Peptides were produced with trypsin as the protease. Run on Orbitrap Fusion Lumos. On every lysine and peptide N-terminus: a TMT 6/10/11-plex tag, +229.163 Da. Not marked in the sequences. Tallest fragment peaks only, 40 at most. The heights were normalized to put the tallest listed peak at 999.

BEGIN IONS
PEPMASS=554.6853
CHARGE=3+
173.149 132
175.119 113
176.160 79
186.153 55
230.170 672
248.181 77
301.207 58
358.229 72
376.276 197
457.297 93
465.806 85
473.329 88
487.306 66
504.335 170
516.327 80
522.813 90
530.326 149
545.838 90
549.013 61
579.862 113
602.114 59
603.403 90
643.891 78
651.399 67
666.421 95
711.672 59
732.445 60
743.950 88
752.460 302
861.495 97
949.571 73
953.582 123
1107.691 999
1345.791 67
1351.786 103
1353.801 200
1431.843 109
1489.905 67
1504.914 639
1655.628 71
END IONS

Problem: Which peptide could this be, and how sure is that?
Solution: TLKEEVQK 0.99

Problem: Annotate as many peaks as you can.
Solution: 230.170: tag ion | 376.276: y1 | 457.297: b4-NH3(2+) | 465.806: b4(2+) | 487.306: y2-NH3 | 504.335: y2 | 530.326: b5(2+) | 549.013: p-NH3(3+) | 579.862: b6(2+) | 603.403: y3 | 643.891: b7(2+) | 666.421: y7(2+) | 732.445: y4 | 861.495: y5

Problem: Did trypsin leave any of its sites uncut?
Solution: No cut occurred after K3, so the count is 1.

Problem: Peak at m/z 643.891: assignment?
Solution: The peak at m/z 643.891 is assigned to b7(2+), which represents the first 7 residues (TLKEEVQ), charge 2+.

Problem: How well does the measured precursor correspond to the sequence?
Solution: The deviation from the calculated m/z of 554.6850 is +0.5 ppm.

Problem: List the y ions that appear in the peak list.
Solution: y1, y2, y3, y4, y5 and y7.